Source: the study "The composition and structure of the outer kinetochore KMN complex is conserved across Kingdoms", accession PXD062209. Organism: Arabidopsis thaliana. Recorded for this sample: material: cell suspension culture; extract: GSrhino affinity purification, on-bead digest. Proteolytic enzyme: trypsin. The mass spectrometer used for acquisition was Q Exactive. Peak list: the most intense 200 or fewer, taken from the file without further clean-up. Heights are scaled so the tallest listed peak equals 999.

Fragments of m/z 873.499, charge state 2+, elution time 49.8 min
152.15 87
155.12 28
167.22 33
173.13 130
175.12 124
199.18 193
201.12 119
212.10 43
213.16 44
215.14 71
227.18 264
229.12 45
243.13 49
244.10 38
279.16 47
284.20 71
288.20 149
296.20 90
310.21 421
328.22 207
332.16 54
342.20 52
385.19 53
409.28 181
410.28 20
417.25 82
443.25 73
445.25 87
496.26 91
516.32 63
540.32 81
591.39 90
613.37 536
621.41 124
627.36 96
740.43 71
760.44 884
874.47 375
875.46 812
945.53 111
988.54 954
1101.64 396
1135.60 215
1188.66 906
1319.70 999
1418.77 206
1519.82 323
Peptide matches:
1. ILTVMSLLDFPVEIR - confident
Bond coverage: 13 of 14 | Species: Arabidopsis thaliana | Order taken from the database: none
Ion assignments: 175.12 is y1 | 288.20 is y2 | 417.25 is y3 | 516.32 is y4 | 613.37 is y5 | 760.44 is y6 | 875.46 is y7 | 988.54 is y8 | 1101.64 is y9 | 1188.66 is y10 | 1319.70 is y11 | 1418.77 is y12 | 1519.82 is y13 | 227.18 is b2 | 328.22 is b3 | 310.21 is b3-H2O | 409.28 is b4-H2O | 540.32 is b5-H2O | 627.36 is b6-H2O | 199.18 is a2 | 173.13 is int TV-CO | 201.12 is int TV | 215.14 is int LT | 229.12 is int LD | 243.13 is int EI | 332.16 is int TVM | 342.20 is int LLD | 445.25 is int LTVM | 410.28 is b4-H2O 13C